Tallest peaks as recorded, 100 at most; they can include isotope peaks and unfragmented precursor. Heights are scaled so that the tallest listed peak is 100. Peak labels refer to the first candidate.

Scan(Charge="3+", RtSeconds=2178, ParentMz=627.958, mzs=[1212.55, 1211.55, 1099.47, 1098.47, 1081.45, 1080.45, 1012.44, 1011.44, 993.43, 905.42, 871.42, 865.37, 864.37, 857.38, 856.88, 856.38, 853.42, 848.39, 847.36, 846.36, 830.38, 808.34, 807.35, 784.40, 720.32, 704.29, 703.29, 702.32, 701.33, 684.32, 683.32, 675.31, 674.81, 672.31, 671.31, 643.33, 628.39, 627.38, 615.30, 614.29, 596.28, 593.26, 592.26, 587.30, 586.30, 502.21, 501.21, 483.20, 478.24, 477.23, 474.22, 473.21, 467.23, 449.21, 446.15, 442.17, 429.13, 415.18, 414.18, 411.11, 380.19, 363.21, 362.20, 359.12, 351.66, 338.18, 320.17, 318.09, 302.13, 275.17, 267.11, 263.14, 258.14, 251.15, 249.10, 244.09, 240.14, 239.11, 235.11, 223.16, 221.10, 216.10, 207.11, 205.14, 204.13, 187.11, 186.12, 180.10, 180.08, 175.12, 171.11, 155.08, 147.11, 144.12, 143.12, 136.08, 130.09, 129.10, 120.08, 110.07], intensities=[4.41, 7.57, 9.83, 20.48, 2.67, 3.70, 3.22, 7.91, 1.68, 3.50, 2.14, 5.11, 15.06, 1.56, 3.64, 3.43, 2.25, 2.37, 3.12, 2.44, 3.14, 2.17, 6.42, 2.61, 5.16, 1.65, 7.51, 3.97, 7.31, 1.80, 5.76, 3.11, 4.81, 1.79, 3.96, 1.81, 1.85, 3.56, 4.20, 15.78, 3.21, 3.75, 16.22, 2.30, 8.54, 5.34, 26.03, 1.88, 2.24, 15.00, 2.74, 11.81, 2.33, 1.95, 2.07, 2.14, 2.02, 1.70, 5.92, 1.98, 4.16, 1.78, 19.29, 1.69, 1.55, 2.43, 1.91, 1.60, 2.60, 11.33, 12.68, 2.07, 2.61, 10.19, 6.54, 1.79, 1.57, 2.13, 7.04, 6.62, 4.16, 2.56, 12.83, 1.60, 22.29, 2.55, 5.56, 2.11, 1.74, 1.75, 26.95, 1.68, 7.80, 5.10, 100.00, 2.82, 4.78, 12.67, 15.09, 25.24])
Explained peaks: {"147.11": "y1", "204.13": "y2", "275.17": "y3", "362.20": "y4", "477.23": "y5", "592.26": "y6", "720.32": "y7", "807.35": "y8", "864.37": "y9", "1011.44": "y10", "1098.47": "y11", "1211.55": "y12", "674.81": "y13 2+", "856.38": "y16 2+", "171.11": "b2", "258.14": "b3", "671.31": "b6", "784.40": "b7", "129.10": "y1-H2O", "130.09": "y1-NH3", "186.12": "y2-H2O", "187.11": "y2-NH3", "703.29": "y7-NH3", "351.66": "y7-H2O 2+", "846.36": "y9-H2O", "993.43": "y10-H2O", "1080.45": "y11-H2O", "240.14": "b3-H2O", "853.42": "b8-H2O", "143.12": "a2", "207.11": "internal-SF-CO", "216.10": "internal-SQ", "223.16": "internal-HL-CO", "235.11": "internal-SF", "239.11": "internal-EH-CO", "244.09": "internal-QD", "249.10": "internal-EH-H2O", "251.15": "internal-HL", "267.11": "internal-EH", "318.09": "internal-DDS", "320.17": "internal-HLS-H2O", "338.18": "internal-HLS", "359.12": "internal-QDD", "380.19": "internal-EHL", "414.18": "internal-FEH", "446.15": "internal-SQDD", "467.23": "internal-EHLS", "501.21": "internal-SFEH", "110.07": "imm H", "120.08": "imm F", "144.12": "a2 13C", "205.14": "y2 13C", "363.21": "y4 13C", "415.18": "internal-FEH 13C", "478.24": "y5 13C", "502.21": "internal-SFEH 13C", "593.26": "y6 13C", "672.31": "b6 13C", "675.31": "y13 2+ 13C", "856.88": "y16 2+ 13C", "857.38": "y16 2+ 13C2", "865.37": "y9 13C", "1012.44": "y10 13C", "1099.47": "y11 13C", "1212.55": "y12 13C"}
Proposed sequence: AVSFEHLSFGSQDDSAGK, high
Molecular formula: C81H120N22O30 | Calculated monoisotopic mass: 1880.8541 Da | Bonds covered: 15 of 17 | Order not fixed by the main ion series: A1-V2, F4-E5

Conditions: The sample: run type: standard. Peptide fragmentation: HCD. The sample consists of synthetic peptides.